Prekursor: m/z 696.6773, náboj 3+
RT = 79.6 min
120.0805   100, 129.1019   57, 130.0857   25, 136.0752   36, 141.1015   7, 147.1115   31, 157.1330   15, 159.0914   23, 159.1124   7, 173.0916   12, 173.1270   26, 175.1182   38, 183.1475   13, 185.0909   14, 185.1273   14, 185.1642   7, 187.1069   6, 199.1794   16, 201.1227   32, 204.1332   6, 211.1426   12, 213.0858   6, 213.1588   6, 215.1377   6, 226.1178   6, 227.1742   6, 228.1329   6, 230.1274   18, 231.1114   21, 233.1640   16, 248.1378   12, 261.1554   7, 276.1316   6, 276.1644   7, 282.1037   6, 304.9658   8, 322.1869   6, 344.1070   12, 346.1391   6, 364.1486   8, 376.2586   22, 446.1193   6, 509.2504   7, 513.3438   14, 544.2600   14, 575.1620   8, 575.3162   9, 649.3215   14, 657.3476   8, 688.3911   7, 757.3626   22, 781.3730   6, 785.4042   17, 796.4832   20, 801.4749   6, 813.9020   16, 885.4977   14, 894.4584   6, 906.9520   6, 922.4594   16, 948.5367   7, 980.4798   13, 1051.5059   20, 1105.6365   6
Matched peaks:
175.12: y1
276.16: y2
544.26: y4
657.35: y5
785.40: y6
922.46: y7
1051.51: y8
649.32: y10++
757.36: y12++
813.90: y13++
980.48: y16++
276.13: b2
575.32: b5
346.14: b3-NH3
248.14: a2
364.15: int SEF
120.08: immonium F
Potential peptides:
1. QFSVISEFVEHQIMHTR [0.99]
PTMs: none
Elemental formula: C93H142N26O27S
Precursor mass error: -7.5 ppm
Bonds covered: 12 of 16
From protein: Paternally-expressed gene 3 protein (Peg3, Q3URU2)
Protein's organism: Mus musculus

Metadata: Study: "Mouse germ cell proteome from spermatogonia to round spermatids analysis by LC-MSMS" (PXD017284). Taxon: Mus musculus. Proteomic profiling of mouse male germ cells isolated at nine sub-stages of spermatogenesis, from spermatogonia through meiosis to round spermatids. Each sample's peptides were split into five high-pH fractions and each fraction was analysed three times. Recorded for this sample: material: male germ cells; fraction: fraction 4. The sample was digested using trypsin. Instrument: Q Exactive HF; fragmentation: HCD.